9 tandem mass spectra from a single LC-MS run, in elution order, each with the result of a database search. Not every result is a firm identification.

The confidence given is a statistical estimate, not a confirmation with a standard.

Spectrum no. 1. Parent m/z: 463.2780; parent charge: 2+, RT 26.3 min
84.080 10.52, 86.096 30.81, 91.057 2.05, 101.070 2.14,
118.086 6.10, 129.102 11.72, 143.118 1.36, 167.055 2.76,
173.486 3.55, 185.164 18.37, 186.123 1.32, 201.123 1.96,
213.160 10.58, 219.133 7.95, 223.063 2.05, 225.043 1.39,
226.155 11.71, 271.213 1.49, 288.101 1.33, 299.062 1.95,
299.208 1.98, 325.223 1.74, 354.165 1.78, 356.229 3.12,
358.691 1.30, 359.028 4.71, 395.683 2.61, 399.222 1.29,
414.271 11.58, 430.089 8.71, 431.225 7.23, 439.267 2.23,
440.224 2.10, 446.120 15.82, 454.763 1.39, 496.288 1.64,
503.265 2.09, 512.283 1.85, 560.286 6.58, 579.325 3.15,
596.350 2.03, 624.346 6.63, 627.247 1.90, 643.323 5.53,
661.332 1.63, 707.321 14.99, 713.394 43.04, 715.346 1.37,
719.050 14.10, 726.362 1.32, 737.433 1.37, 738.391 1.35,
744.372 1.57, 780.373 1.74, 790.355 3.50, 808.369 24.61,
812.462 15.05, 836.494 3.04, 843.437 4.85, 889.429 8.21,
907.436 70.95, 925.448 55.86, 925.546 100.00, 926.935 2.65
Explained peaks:
* 414.271 = y4
* 713.394 = y7 +GNQ
* 812.462 = y8 +V
* 213.160 = b2 +IV
* 512.283 = b5 +GNQ
* 737.433 = b7 +PK
* 836.494 = b8 +V
* 299.208 = y3-H2O
* 185.164 = a2
* 454.763 = precursor-NH3++
* 925.546 = precursor
* 325.223 = int PKV
* 84.080 = immonium K-NH3
* 86.096 = immonium L/I
* 101.070 = immonium Q
Proposed peptide: IVGNQPKVA
Est. probability: 0.99
Not ruled out: none close
Monoisotopic mass: 924.5393 Da; Precursor mass error: +2.4 ppm; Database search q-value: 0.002; Species: Homo sapiens; Precursor neutral mass: 924.541 Da

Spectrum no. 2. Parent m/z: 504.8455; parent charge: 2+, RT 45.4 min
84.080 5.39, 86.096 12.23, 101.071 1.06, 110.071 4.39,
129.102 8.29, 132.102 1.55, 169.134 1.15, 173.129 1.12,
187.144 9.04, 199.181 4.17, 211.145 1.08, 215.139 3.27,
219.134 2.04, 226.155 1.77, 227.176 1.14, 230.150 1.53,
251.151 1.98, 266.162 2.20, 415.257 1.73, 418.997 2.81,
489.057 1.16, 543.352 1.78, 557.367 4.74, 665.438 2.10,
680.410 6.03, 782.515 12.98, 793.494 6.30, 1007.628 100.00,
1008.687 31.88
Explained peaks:
* 557.367 = y5
* 782.515 = y7 +PK
* 227.176 = b2 +IL
* 199.181 = a2
* 1008.687 = precursor
* 84.080 = immonium K-NH3
* 86.096 = immonium L/I
Proposed peptide: ILPKPLTKV
Est. probability: 0.60
Not ruled out: ILPKGVVAVL (prob. 0.25)
Precursor neutral mass: 1007.676 Da
Another precursor seems to contribute: TLIHKPVSL/2 at m/z 504.32, with y1 132.102, b2 215.139, y2 219.134, y4 415.257, y5 543.352, y6 680.410, y7 793.494

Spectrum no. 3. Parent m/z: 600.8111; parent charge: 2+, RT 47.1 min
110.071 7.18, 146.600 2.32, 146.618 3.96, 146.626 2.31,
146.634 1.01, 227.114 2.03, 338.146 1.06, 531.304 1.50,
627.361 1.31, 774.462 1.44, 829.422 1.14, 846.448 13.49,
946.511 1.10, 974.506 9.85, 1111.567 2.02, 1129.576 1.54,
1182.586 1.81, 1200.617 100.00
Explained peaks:
* 227.114 = y2 +HA
* 531.304 = b4
* 846.448 = b7 +ISD
* 974.506 = b8 +Q
* 1111.567 = b9 +H
* 338.146 = y3-NH3
* 627.361 = b5-NH3
* 829.422 = b7-NH3
* 946.511 = a8
* 1200.617 = precursor
* 110.071 = immonium H
Proposed peptide: RLFNISDQHA
Est. probability: 0.90
Not ruled out: none close
Monoisotopic mass: 1199.6047 Da; Precursor mass error: +2.4 ppm; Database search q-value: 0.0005; Species: Homo sapiens; Precursor neutral mass: 1199.608 Da

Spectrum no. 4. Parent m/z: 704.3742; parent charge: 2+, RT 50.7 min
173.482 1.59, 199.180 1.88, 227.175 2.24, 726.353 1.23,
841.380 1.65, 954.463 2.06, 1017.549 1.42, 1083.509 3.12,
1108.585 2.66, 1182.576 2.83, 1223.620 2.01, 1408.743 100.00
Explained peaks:
* 1108.585 = y10
* 1223.620 = y11 +D
* 1017.549 = b9
Proposed peptide: ALDGTFQRKPFGA
Est. probability: 0.90
Not ruled out: none close
Monoisotopic mass: 1406.7306 Da; Precursor mass error: +2.3 ppm; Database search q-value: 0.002; Species: Homo sapiens; Precursor neutral mass: 1406.734 Da

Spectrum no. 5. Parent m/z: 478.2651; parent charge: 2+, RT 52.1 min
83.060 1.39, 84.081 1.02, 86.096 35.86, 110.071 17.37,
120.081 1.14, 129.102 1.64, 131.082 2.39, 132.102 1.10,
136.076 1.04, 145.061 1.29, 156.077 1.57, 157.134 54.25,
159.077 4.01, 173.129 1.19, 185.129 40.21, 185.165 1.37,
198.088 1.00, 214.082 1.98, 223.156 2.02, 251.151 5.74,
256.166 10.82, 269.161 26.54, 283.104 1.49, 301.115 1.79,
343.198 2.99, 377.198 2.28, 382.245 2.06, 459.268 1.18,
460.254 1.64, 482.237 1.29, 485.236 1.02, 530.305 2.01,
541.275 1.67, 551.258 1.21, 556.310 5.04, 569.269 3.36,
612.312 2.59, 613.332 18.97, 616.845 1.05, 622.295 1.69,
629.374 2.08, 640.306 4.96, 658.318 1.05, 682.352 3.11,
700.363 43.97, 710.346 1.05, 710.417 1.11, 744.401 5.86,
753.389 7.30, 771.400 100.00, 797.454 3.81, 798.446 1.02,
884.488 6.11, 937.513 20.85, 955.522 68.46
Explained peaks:
* 132.102 = y1 +L
* 269.161 = y2 +H
* 382.245 = y3 +I
* 556.310 = y5 +SS
* 613.332 = y6 +G
* 700.363 = y7 +S
* 771.400 = y8 +A
* 884.488 = y9 +L
* 185.129 = b2 +AL
* 256.166 = b3 +A
* 343.198 = b4 +S
* 251.151 = y2-H2O
* 682.352 = y7-H2O
* 753.389 = y8-H2O
* 377.198 = y8-H2O++
* 157.134 = a2
* 955.522 = precursor
* 131.082 = int AS-CO
* 145.061 = int SG
* 159.077 = int AS
* 86.096 = immonium L/I
* 110.071 = immonium H
Proposed peptide: ALASGSSIHL
Est. probability: 0.99
Not ruled out: none close
Monoisotopic mass: 954.5134 Da; Precursor mass error: +2.3 ppm; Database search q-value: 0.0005; Species: Homo sapiens; Precursor neutral mass: 954.516 Da

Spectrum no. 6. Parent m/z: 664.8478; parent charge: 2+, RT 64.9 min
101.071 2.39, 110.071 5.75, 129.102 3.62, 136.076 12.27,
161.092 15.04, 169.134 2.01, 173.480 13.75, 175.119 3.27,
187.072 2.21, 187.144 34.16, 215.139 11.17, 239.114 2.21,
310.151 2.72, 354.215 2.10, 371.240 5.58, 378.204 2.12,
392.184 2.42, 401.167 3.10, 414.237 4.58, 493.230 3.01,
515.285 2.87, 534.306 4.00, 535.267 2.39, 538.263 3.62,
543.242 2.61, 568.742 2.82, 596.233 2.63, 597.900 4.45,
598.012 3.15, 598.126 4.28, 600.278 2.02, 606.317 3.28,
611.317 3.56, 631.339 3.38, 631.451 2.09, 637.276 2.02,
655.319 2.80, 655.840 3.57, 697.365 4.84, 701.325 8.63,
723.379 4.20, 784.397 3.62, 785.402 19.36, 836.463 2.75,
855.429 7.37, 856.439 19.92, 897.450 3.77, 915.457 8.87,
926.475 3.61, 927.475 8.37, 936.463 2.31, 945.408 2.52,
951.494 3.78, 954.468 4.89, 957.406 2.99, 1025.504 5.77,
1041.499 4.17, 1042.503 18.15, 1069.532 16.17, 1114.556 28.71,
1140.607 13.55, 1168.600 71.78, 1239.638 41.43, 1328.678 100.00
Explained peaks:
* 161.092 = y2 +AA
* 414.237 = y5 +PGV
* 515.285 = y6 +T
* 723.379 = y8 +AH
* 836.463 = y9 +I
* 951.494 = y10 +D
* 1114.556 = y11 +Y
* 215.139 = b2 +TL
* 378.204 = b3 +Y
* 493.230 = b4 +D
* 606.317 = b5 +I
* 915.457 = b8 +AHT
* 1069.532 = b10 +PG
* 535.267 = b10++
* 1168.600 = b11 +V
* 1239.638 = b12 +A
* 897.450 = b8-H2O
* 611.317 = b12-H2O++
* 187.144 = a2
* 1140.607 = a11
* 655.840 = precursor-H2O++
* 1328.678 = precursor
* 239.114 = int HT
* 310.151 = int AHT
* 392.184 = int LYD
* 110.071 = immonium H
* 136.076 = immonium Y
Proposed peptide: TLYDIAHTPGVAA
Est. probability: 0.99
Not ruled out: none close
Monoisotopic mass: 1327.6772 Da; Precursor mass error: +2.9 ppm; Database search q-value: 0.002; Species: Homo sapiens; Precursor neutral mass: 1327.681 Da

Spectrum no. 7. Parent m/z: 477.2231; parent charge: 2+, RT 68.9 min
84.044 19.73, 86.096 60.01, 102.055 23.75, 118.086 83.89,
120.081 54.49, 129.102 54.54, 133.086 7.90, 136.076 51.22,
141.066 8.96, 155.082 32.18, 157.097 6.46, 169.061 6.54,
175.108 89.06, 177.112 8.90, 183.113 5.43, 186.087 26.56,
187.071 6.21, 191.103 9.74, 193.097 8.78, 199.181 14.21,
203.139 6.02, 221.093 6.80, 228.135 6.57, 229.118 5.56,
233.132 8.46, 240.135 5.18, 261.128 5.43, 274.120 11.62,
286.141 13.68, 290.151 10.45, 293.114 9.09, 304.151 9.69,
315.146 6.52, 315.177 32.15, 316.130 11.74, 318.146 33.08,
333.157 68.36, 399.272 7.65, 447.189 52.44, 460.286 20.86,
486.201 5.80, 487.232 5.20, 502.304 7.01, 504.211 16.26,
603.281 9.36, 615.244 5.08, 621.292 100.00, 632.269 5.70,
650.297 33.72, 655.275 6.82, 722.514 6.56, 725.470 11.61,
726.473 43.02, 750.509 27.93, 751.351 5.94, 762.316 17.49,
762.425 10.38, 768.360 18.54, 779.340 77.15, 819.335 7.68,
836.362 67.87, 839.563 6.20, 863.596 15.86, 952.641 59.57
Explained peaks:
* 118.086 = y1 +V
* 175.108 = y2 +G
* 304.151 = y3 +E
* 621.292 = y6 +PGY
* 768.360 = y7 +F
* 186.087 = b2 +NA
* 333.157 = b3 +F
* 487.232 = b5 +PG
* 650.297 = b6 +Y
* 779.340 = b7 +E
* 836.362 = b8 +G
* 157.097 = y2-H2O
* 286.141 = y3-H2O
* 603.281 = y6-H2O
* 169.061 = b2-NH3
* 315.146 = b3-H2O
* 316.130 = b3-NH3
* 762.316 = b7-NH3
* 819.335 = b8-NH3
* 155.082 = int PG
* 187.071 = int EG
* 193.097 = int GY-CO
* 221.093 = int GY
* 293.114 = int YE
* 318.146 = int PGY
* 447.189 = int PGYE
* 504.211 = int PGYEG
* 84.044 = immonium E-H2O
* 102.055 = immonium E
* 120.081 = immonium F
* 136.076 = immonium Y
Proposed peptide: NAFPGYEGV
Est. probability: 0.99
Not ruled out: none close
Monoisotopic mass: 952.4290 Da; Precursor mass error: +2.7 ppm; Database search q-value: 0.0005; Species: Homo sapiens; Precursor neutral mass: 952.432 Da

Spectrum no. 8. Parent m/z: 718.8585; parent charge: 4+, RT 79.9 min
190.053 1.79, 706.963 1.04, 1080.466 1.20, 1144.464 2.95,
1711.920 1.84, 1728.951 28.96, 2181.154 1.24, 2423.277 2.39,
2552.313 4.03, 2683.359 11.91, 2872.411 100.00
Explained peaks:
* 1728.951 = y15
* 2181.154 = y19
* 2423.277 = y21 +EL
* 2552.313 = y22 +E
* 2683.359 = y23 +M
* 190.053 = b1 +[Acetyl]-M[Oxidation]
* 1144.464 = b9
* 1711.920 = y15-NH3
* 1080.466 = b9-CH4SO
* 2872.411 = precursor
Proposed peptide: [Acetyl]-M[Oxidation]MEELHSLDPRRQELLEARFTGVG
Est. probability: 0.55
Not ruled out: [Acetyl]-MM[Oxidation]EELHSLDPRRQELLEARFTGVG (prob. 0.05)
Precursor neutral mass: 2871.405 Da

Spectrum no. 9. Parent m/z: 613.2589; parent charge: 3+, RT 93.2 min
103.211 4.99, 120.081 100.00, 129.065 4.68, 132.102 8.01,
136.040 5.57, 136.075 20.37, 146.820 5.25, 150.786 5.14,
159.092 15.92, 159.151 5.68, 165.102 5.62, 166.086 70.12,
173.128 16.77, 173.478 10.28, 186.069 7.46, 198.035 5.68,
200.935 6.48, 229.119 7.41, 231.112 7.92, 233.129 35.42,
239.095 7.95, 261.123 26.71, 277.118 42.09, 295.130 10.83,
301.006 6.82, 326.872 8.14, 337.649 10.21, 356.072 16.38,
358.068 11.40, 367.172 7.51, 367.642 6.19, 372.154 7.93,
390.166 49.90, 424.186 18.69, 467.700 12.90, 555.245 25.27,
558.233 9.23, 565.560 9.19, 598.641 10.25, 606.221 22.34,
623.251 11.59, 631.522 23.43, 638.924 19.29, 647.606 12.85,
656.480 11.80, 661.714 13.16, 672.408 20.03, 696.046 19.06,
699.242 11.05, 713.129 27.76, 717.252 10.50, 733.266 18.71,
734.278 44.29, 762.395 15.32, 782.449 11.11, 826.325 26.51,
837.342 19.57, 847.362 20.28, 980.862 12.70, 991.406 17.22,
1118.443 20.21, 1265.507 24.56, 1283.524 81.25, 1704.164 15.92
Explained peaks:
* 166.086 = y1 +F
* 295.130 = y2 +E
* 555.245 = y4 +PY
* 991.406 = y8
* 606.221 = b5
* 734.278 = b6 +Q
* 847.362 = b7 +L
* 1283.524 = b11
* 277.118 = y2-H2O
* 717.252 = b6-NH3
* 1118.443 = b10-H2O
* 1265.507 = b11-H2O
* 233.129 = int PY-CO
* 261.123 = int PY
* 372.154 = int QNE
* 390.166 = int PYE
* 120.081 = immonium F
* 136.075 = immonium Y
Proposed peptide: SM[Oxidation]QNEQLSDSFPYEF
Est. probability: 0.90
Not ruled out: none close
Monoisotopic mass: 1836.7512 Da; Precursor mass error: +2.0 ppm; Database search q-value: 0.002; Species: Homo sapiens; Precursor neutral mass: 1836.755 Da

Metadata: This sample is of Homo sapiens origin. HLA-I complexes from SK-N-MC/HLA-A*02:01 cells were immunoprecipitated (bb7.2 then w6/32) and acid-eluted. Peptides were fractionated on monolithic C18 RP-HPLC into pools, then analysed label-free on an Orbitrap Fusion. Conditions of this sample: run type: fraction series; strain: SK-N-MC expressing HLA-A*02:01; material: cells; health: Ewing sarcoma; treatment: untreated; extract: HLA class I peptides (bb7.2 immunoprecipitation); fraction: 9. There was no protease digestion in this experiment. Instrument used: Orbitrap Fusion.